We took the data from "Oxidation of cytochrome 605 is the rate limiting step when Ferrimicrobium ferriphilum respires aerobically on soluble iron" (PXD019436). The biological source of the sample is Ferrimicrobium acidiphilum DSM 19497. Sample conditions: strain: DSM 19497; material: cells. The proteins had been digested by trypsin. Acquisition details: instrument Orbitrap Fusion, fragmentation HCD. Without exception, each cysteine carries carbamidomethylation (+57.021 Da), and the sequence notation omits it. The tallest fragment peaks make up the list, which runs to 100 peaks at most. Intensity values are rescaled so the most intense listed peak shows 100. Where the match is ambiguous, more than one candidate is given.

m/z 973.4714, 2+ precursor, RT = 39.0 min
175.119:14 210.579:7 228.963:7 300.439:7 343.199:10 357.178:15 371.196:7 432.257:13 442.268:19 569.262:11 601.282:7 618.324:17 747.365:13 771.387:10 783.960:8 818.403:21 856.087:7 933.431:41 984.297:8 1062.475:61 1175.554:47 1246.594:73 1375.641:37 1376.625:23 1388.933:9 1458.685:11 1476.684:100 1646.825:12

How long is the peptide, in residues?
Residues: 19.

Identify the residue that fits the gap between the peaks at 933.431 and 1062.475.
The gap comes to 129.044. The residue that fits is glutamine (Q) with deamidation, residue mass 129.043.

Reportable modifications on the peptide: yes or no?
Reportable modification: yes; deamidation on Q10.

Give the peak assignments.
y1 at 175.119, y4 at 432.257, y6 at 618.324, y7 at 747.365, y8 at 818.403, y9 at 933.431, y10 at 1062.475, y11 at 1175.554, y12 at 1246.594, y13 at 1375.641, y14 at 1476.684, b4 at 357.178, b8 at 771.387, y14-H2O at 1458.685, int. AEGI at 371.196

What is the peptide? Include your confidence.
* VAEGITEALQ[Deamidated]DAEADSAVR [99%]

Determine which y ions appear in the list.
y1, y4, y6, y7, y8, y9, y10, y11, y12, y13 and y14.

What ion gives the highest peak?
That's y14 at m/z 1476.684, in other words the last 14 residues (TEALQDAEADSAVR), charge 1+.

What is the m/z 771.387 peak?
m/z 771.387 is assigned as b8, that is, the first 8 residues (VAEGITEA), charge 1+.

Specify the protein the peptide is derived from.
Carnitinyl-CoA dehydratase (caiD, A0A0D8FTJ5), residues 33 to 51.